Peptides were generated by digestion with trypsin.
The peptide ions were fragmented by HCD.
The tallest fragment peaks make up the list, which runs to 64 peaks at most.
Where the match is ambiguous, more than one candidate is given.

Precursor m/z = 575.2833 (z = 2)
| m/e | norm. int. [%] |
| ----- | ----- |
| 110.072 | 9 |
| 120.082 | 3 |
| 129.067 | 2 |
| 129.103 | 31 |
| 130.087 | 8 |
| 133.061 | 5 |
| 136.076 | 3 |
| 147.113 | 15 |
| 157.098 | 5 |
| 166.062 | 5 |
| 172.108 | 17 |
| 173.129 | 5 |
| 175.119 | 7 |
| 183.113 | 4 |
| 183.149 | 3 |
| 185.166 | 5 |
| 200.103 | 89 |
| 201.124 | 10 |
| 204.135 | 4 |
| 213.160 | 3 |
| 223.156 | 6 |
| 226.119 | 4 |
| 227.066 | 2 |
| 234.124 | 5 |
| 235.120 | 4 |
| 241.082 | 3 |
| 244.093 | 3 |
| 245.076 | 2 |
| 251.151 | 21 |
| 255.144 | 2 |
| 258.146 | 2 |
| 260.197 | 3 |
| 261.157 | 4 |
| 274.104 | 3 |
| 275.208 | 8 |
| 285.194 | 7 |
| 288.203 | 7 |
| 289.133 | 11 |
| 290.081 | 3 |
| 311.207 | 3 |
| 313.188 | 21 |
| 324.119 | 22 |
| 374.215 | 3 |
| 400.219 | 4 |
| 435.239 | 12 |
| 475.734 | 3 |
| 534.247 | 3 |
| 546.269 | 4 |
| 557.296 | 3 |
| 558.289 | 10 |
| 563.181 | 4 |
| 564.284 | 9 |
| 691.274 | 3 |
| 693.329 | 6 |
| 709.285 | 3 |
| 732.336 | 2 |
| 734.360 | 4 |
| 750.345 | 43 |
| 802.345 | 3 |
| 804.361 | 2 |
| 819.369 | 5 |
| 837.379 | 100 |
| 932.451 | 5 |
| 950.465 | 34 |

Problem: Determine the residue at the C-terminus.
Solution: Lysine, symbol K.

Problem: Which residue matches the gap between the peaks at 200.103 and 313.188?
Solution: They sit 113.085 apart, and that matches leucine or isoleucine (L/I) (residue mass 113.084).

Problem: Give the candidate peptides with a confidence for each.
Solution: [Carbamyl]-GVLSGEEC[Carbamidomethyl]KK
Match confidence: 99%
Alternatives: n/a

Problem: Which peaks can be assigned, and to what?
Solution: 129.10 y1-H2O, 130.09 y1-NH3, 147.11 y1, 172.11 a2, 173.13 int. LS-CO, 183.11 int. LS-H2O, 185.17 int. VL-CO, 200.10 b2, 201.12 int. LS, 213.16 int. VL, 258.15 int. LSG, 274.10 int. SGE, 275.21 y2, 285.19 a3, 289.13 int. C[Carbamidomethyl]K, 290.08 int. EC[Carbamidomethyl], 313.19 b3, 400.22 b4, 435.24 y3, 475.73 y8²⁺, 546.27 y4-H2O, 564.28 y4, 693.33 y5, 732.34 y6-H2O, 750.35 y6, 819.37 y7-H2O, 837.38 y7, 932.45 y8-H2O, 950.47 y8

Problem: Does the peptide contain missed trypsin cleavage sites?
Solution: 1, after K9.

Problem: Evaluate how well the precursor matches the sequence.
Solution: Expected m/z 575.2821; deviation +2.1 ppm.

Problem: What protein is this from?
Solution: Fanconi anemia group I protein (FANCI, Q9NVI1), residues 149 to 158.